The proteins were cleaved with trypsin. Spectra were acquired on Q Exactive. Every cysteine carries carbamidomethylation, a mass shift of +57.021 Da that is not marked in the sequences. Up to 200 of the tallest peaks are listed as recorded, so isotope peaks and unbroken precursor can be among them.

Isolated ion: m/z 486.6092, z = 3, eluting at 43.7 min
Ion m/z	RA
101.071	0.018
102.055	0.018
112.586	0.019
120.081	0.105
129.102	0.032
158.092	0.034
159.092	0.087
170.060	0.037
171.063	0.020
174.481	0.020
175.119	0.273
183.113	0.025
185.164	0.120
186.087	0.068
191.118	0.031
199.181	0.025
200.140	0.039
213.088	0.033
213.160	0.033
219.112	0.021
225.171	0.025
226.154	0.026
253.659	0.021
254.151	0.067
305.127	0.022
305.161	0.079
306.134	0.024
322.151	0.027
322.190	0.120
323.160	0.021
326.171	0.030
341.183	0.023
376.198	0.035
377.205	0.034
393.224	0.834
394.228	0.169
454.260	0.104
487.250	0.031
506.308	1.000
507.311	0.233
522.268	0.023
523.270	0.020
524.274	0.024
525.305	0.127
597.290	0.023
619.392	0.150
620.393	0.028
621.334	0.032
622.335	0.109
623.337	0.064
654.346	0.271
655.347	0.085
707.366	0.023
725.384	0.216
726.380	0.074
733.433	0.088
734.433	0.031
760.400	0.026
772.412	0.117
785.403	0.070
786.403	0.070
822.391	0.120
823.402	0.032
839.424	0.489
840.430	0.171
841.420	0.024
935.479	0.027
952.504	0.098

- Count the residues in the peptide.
  A total of 13 residues.

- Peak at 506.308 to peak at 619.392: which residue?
  The peaks are 113.084 apart, matching leucine or isoleucine (L/I) with residue mass 113.084.

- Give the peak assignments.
  102.055 E immonium, 120.081 F immonium, 158.092 y1-NH3, 175.119 y1, 186.087 int. AN, 191.118 int. AF-CO, 213.088 int. PD, 219.112 int. AF, 226.154 b2, 253.659 y4(2+), 254.151 b5-H2O(2+), 305.161 y2-NH3, 322.190 y2, 326.171 int. PDI, 341.183 b3, 376.198 y3-NH3, 393.224 y3, 394.228 y3 13C, 454.260 b4, 506.308 y4, 507.311 y4 13C, 525.305 b5, 597.290 int. PDIAEA, 619.392 y5, 620.393 y5 13C, 654.346 b6, 655.347 b6 13C, 707.366 b7-H2O, 725.384 b7, 733.433 y6, 734.433 y6 13C, 822.391 b8-NH3, 839.424 b8, 840.430 b8 13C, 935.479 b9-NH3, 952.504 b9

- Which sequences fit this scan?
  1. KPDIAEANILAFR (confidence 99%)

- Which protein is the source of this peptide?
  2-oxoglutarate ferredoxin oxidoreductase subunit alpha (RAM_02775, A0A9R0NR10), residues 211 to 223.